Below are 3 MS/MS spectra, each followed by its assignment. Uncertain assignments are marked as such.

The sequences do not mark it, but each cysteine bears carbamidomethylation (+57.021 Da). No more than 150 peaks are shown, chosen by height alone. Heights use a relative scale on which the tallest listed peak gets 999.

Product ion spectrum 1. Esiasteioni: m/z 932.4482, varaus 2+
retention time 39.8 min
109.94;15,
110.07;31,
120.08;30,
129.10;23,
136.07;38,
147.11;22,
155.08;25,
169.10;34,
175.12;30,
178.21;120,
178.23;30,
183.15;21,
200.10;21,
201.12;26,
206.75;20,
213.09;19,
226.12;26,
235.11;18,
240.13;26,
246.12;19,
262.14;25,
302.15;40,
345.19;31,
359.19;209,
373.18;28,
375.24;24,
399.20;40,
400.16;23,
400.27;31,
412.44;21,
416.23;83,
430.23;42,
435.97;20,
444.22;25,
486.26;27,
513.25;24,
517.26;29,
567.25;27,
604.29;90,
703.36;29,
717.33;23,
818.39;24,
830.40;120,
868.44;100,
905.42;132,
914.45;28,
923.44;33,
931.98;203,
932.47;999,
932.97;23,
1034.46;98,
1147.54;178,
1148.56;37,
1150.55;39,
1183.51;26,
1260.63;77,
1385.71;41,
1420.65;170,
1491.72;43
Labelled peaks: 175.12 y1, 604.29 y5, 905.42 y8, 1034.46 y9, 1147.54 y10, 1260.63 y11, 517.26 b4, 717.33 b6, 830.40 b7, 444.22 y8-H2O++, 262.14 a2, 923.44 parent-H2O++, 1148.56 y10 isotope
Top candidate: ECVQSLLELGMDSNLR, fairly high
Molecular formula: C76H130N22O28S2
Monoisotopic mass: 1862.8866 Da
Error: -2.6 ppm
Matched intensity: 23%
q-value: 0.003

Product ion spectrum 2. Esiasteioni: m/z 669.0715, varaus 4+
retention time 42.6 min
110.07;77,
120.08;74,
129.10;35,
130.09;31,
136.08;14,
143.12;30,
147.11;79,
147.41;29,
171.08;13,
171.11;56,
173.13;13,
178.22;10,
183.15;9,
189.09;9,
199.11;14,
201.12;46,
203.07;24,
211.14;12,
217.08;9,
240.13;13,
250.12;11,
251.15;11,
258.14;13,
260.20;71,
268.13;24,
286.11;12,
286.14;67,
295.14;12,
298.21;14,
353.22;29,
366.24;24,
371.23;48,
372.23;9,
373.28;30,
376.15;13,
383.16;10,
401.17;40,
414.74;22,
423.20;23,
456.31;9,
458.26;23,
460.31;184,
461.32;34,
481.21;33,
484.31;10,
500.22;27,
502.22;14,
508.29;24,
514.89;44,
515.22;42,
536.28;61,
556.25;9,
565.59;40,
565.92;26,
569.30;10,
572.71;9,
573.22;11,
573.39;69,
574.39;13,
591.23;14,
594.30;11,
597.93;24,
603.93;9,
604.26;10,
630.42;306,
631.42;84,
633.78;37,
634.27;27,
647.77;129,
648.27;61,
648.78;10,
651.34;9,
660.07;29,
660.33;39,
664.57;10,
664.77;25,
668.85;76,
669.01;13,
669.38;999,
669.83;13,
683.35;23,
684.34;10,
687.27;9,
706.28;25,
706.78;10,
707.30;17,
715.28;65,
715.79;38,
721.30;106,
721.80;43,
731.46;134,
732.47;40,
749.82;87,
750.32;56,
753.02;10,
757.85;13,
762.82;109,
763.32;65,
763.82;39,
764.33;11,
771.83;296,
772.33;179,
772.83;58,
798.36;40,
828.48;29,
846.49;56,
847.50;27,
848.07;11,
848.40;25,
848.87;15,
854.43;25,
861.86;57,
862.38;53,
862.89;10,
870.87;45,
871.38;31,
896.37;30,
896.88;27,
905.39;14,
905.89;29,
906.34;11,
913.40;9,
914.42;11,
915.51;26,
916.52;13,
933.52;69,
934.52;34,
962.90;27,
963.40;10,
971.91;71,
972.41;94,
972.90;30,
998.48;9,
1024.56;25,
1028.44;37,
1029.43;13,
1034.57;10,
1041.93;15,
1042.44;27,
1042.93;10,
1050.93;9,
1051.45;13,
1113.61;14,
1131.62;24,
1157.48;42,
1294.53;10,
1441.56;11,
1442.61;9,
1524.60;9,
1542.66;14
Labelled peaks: 147.11 y1, 648.27 y6, 373.28 y7++, 664.77 y13++, 715.28 y14++, 771.83 y15++, 514.89 y15+++, 896.88 y17++, 861.86 y24+++, 203.07 b2, 963.40 b18++, 129.10 y1-H2O, 630.42 y6-H2O, 634.27 b6-H2O, 721.30 a7, 762.82 y15-H2O++ or y15-NH3++, 110.07 imm(H), 631.42 y6-H2O isotope
Top candidate: SDCDSSPEHNLTKIANGVPNSKGDK at M+3, fairly high
Molecular formula: C108H176N34O43S
Monoisotopic mass: 2669.2351 Da
Matched intensity: 23%

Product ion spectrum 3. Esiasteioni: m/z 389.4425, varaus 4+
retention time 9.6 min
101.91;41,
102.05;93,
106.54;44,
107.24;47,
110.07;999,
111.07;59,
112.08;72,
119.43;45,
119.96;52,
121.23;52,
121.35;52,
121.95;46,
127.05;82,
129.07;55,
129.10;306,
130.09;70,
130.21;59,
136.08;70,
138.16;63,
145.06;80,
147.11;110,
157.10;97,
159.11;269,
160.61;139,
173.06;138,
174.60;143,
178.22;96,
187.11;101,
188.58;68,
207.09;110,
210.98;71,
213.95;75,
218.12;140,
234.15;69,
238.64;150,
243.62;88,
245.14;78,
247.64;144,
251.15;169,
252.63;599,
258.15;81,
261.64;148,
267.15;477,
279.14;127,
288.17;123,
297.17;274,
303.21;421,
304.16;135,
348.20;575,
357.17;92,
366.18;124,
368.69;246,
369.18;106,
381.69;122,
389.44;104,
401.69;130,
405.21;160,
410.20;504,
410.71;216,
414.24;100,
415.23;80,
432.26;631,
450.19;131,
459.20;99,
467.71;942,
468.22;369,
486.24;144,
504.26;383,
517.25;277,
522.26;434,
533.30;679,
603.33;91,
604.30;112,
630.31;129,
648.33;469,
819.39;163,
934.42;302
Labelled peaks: 517.25 y9++, 348.20 b3, 522.26 b5, 533.30 b10++, 157.10 y1-H2O, 504.26 b5-H2O, 467.71 b9++ or y8++, 603.33 y5-H2O or b6-H2O, 604.30 y11++ or y5-NH3, 934.42 b9 or y8
Top candidate: SMESSVLLSMSIDR, very low; KEM(+15.99)QADDELLHPL, very low

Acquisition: Experimental condition: run type: standard; material: synthetic tryptic peptide pool. For these measurements the instrument was Orbitrap Fusion ETD and fragmentation was done by HCD. Fragment tolerance: 0.5 m/z. The sample consists of synthetic peptides.